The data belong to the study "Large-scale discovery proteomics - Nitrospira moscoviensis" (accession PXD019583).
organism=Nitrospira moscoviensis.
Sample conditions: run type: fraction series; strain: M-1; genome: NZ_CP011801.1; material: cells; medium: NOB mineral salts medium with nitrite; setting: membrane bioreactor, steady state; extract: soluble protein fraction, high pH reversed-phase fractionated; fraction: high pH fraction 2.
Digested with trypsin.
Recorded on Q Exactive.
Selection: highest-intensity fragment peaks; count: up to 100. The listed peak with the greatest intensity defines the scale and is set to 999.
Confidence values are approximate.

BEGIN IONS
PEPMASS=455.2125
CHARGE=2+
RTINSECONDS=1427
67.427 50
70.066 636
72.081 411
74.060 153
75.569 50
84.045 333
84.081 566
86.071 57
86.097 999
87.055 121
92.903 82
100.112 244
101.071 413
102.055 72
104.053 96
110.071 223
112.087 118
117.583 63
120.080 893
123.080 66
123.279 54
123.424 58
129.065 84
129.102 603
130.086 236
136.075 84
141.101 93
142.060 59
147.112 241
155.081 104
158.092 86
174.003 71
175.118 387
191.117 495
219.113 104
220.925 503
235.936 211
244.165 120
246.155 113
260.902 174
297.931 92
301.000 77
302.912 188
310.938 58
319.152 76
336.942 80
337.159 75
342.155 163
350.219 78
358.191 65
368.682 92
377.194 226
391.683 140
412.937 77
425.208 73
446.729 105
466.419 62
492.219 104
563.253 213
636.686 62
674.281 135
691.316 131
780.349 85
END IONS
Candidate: AFQADMAR (confidence 99%)
Modified residues: none
Elemental formula: C38H60N12O12S
Mass error: -7.7 ppm
Intensity explained: 32%
Bonds covered: 6 of 7
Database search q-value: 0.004
Protein: Putative oxidoreductase (NITMOv2_0018, A0A0K2G7A5)
Position in protein: 60-67
Observed mass: 908.410 Da
Residues the ladder does not order: A1-F2
Ions assigned:
m/z 84.045: imm. Q-NH3
m/z 101.071: imm. Q
m/z 104.053: imm. M
m/z 112.087: imm. R-NH3
m/z 120.080: imm. F
m/z 158.092: y1-NH3+
m/z 175.118: y1+
m/z 191.117: a2+
m/z 219.113: b2+
m/z 246.155: y2+
m/z 337.159: y6-H2O++
m/z 377.194: y3+
m/z 492.219: y4+
m/z 563.253: y5+
m/z 691.316: y6+